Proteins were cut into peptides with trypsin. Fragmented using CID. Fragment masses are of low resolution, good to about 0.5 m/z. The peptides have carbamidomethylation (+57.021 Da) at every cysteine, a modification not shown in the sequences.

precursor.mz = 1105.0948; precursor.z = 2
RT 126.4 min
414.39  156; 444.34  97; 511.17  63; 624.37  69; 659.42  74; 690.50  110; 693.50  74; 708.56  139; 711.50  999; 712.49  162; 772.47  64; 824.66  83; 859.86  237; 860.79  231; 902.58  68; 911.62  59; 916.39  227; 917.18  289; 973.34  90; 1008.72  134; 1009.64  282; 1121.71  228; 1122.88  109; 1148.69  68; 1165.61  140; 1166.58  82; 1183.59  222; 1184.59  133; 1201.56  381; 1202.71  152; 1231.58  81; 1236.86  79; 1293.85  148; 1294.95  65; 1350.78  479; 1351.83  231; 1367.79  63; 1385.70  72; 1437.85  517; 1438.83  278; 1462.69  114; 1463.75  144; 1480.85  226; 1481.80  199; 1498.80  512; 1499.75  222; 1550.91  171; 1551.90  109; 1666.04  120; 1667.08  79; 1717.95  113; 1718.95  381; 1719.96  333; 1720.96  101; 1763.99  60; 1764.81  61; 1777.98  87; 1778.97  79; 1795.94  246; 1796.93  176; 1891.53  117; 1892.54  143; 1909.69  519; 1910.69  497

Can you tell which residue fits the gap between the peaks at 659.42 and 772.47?
Gap of 113.05 observed, consistent with residue mass 113.08 for leucine or isoleucine (L/I).

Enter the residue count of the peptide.
The peptide has 23 residues.

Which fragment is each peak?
[(414.39, "y4"), (711.50, "y7 +PSI"), (911.62, "y9 +SL"), (1008.72, "y10 +P"), (1121.71, "y11 +L"), (1236.86, "y12 +D"), (1293.85, "y13 +G"), (1350.78, "y14 +G"), (1437.85, "y15 +S"), (1550.91, "y16 +L"), (1666.04, "y17 +D"), (659.42, "b7"), (772.47, "b8 +L"), (916.39, "b10 +SG"), (1201.56, "b13 +GDL"), (1385.70, "b15 +PS"), (1498.80, "b16 +L"), (1795.94, "b19 +PSI"), (693.50, "y7-H2O"), (1718.95, "y18-H2O"), (1183.59, "b13-H2O"), (1367.79, "b15-H2O"), (1480.85, "b16-H2O"), (1777.98, "b19-H2O"), (824.66, "y8 or y17-H2O++"), (712.49, "y7 isotope"), (1122.88, "y11 isotope"), (1202.71, "b13 isotope"), (1294.95, "y13 isotope"), (1351.83, "y14 isotope"), (1438.83, "y15 isotope"), (1481.80, "b16-H2O isotope"), (1499.75, "b16 isotope"), (1551.90, "y16 isotope"), (1667.08, "y17 isotope"), (1719.96, "y18-H2O isotope"), (1796.93, "b19 isotope")]

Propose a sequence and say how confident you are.
LSTNGADLSGGDLPSLPSILPGK (near certain, 98%)

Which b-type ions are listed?
b7, b8, b10, b13, b15, b16 and b19.

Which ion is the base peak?
m/z 711.50, ion y7, the last 7 residues (PSILPGK), charge 1+.